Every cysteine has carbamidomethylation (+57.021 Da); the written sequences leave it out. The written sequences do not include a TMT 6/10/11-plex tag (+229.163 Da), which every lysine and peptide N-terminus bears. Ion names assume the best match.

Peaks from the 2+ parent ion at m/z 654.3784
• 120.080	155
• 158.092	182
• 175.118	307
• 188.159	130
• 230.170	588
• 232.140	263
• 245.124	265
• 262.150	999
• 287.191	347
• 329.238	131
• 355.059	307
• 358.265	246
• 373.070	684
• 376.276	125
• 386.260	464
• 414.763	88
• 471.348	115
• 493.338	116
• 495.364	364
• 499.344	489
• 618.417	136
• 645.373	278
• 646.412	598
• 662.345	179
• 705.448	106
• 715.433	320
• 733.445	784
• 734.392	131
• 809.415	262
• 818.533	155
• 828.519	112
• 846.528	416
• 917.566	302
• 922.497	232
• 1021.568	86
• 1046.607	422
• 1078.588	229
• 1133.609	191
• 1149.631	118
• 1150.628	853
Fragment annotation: {"120.080": "imm(F)", "158.092": "y1-NH3", "175.118": "y1", "230.170": "cleaved tag", "245.124": "y2-NH3", "262.150": "y2", "287.191": "b1", "358.265": "a2", "386.260": "b2", "471.348": "a3", "499.344": "b3", "618.417": "a4", "645.373": "parent-H2O²⁺", "646.412": "b4", "662.345": "y6", "705.448": "a5", "715.433": "b5-H2O", "733.445": "b5", "809.415": "y7", "818.533": "a6", "828.519": "b6-H2O", "846.528": "b6", "917.566": "b7", "922.497": "y8", "1021.568": "y9", "1046.607": "b8"}
Interpretation: GVLFSLAESR, probability 99%
Formula: C56[13C]4H99N14[15N]O17
Monoisotopic mass: 1306.7448 Da
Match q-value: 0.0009
Organism: Mus musculus
Measured neutral mass: 1306.742 Da
Residues whose order the peaks leave open: none

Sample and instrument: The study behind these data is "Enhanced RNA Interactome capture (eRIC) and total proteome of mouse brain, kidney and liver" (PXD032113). Material from Mus musculus was analysed. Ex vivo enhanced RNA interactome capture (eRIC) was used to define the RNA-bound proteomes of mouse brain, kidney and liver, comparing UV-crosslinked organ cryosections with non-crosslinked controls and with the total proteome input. Experimental condition: strain: C57BL/6J; genotype: wild type. The peptides come from proteins digested with trypsin. Mass spectrometer used: Orbitrap Fusion Lumos.